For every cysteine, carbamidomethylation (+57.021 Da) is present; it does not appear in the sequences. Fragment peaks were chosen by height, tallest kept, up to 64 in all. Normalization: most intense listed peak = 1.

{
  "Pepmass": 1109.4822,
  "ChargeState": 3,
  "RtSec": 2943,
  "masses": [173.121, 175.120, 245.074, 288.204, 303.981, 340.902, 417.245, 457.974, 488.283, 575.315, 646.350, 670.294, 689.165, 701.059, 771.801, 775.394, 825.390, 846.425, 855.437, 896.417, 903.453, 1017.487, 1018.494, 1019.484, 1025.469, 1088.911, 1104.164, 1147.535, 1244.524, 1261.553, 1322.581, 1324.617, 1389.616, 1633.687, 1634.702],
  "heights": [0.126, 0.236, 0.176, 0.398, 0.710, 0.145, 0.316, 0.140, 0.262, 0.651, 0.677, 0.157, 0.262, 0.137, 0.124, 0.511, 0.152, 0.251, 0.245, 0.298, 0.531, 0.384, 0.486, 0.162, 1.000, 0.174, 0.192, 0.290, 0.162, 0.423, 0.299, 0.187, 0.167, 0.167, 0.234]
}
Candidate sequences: {"TAMSTPHVAEPAENEQDEQDENGAEASAELR": "firm"}
Monoisotopic mass: 3325.4277 Da | Precursor mass error: -0.9 ppm | Bond coverage: 17 of 30
Peak labels: y1 at 175.120 | DE internal at 245.074 | y2 at 288.204 | y3 at 417.245 | y4 at 488.283 | y5 at 575.315 | y6 at 646.350 | y7 at 775.394 | b8 at 825.390 | y8 at 846.425 | b9 at 896.417 | y9 at 903.453 | y10 at 1017.487 | y10 13C at 1018.494 | b10 at 1025.469 | y12-NH3 at 1244.524 | y12 at 1261.553 | b13 at 1322.581 | y13 at 1389.616 | y15 at 1633.687 | y15 13C at 1634.702

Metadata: This one is from Bos taurus. The sample: material: hypothalamic arcuate nucleus. Proteins were digested with trypsin. Mass spectrometer Q Exactive HF, fragmentation HCD.